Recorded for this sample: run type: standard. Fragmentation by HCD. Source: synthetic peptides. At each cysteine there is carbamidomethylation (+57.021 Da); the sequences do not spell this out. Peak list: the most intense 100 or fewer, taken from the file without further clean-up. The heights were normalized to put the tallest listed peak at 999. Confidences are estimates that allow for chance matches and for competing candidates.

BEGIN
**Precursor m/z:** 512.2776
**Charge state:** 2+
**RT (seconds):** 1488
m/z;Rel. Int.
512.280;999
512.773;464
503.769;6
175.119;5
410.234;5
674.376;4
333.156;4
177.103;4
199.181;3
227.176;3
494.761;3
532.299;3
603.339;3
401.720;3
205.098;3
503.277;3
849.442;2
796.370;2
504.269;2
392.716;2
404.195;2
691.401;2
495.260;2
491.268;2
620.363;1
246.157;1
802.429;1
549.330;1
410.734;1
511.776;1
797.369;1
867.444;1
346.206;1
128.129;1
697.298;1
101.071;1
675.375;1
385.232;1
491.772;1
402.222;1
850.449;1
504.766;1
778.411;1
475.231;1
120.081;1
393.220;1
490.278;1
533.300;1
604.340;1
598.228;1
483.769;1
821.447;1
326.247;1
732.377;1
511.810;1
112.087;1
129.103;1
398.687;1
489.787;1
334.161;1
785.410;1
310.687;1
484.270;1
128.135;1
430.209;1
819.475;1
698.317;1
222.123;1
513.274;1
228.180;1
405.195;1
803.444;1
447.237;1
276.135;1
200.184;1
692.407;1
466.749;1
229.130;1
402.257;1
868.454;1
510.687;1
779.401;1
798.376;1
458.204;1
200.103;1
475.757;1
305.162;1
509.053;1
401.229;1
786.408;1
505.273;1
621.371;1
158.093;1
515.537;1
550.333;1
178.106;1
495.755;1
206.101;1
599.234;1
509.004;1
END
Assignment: GFQAAFRAR (99%)
PTMs: none; Molecular formula: C46H70N16O11; Calculated monoisotopic mass: 1022.5410 Da; Error: -0.3 ppm; Cleavages seen: 8 of 8; Order not fixed by the main ion series: none
Fragment annotation: [(101.071, "immonium Q"), (112.087, "immonium R-NH3"), (120.081, "immonium F"), (158.093, "y1-NH3"), (175.119, "y1"), (177.103, "a2"), (178.106, "a2 isotope"), (200.103, "int. QA"), (205.098, "b2"), (206.101, "b2 isotope"), (229.130, "y2-NH3"), (246.157, "y2"), (276.135, "int. FQ"), (305.162, "a3"), (310.687, "y5++"), (333.156, "b3"), (334.161, "b3 isotope"), (346.206, "y6++"), (385.232, "y3-NH3"), (401.720, "y7-NH3++"), (402.222, "y7-NH3++ isotope"), (402.257, "y3"), (404.195, "b4"), (405.195, "b4 isotope"), (410.234, "y7++"), (410.734, "y7++ isotope"), (447.237, "a5"), (458.204, "b5-NH3"), (475.231, "b5"), (483.769, "y8++"), (484.270, "y8++ isotope"), (503.277, "precursor-H2O++"), (503.769, "precursor-NH3++"), (504.269, "precursor-NH3++ isotope"), (504.766, "precursor-NH3++ 2nd isotope"), (512.280, "precursor++"), (532.299, "y4-NH3"), (533.300, "y4-NH3 isotope"), (549.330, "y4"), (550.333, "y4 isotope"), (603.339, "y5-NH3"), (604.340, "y5-NH3 isotope"), (620.363, "y5"), (621.371, "y5 isotope"), (674.376, "y6-NH3"), (675.375, "y6-NH3 isotope"), (691.401, "y6"), (692.407, "y6 isotope"), (778.411, "b7"), (802.429, "y7-NH3"), (821.447, "a8"), (849.442, "b8"), (850.449, "b8 isotope")]